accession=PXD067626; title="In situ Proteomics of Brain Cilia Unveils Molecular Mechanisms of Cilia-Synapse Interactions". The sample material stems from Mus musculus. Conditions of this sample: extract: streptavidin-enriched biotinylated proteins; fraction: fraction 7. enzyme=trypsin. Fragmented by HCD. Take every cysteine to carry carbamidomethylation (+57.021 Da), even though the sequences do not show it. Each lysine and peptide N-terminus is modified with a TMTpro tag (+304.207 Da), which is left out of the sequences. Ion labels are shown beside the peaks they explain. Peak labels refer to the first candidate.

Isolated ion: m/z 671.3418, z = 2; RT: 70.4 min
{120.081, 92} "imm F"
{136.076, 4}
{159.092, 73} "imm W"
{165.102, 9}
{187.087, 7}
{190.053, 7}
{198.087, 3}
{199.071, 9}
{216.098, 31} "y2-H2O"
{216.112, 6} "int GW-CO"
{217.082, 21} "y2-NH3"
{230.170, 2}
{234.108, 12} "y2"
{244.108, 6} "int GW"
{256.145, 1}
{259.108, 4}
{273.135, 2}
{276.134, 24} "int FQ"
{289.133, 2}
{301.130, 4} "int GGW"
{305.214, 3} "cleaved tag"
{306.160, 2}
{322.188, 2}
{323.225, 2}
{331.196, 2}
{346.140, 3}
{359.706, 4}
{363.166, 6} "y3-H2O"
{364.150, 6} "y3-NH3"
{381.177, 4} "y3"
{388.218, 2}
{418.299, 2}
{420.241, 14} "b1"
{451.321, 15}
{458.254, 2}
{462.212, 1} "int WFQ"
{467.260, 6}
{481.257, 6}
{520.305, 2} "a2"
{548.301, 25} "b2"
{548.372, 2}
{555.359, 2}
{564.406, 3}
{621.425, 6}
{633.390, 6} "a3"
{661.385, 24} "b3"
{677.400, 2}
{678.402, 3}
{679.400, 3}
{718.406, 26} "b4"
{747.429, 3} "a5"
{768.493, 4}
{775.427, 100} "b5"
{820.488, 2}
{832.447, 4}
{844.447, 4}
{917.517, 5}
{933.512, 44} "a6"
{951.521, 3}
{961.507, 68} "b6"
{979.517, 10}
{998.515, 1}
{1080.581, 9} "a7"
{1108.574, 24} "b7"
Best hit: DQLGGWFQS
Match probability: 0.99
Elemental formula: C55[13C]7H89N13[15N]2O18 | Theoretical neutral mass: 1340.6686 Da | Precursor error: +0.4 ppm | Matched intensity: 81% | Protein's organism: Mus musculus | Order not fixed by the main ion series: Q8-S9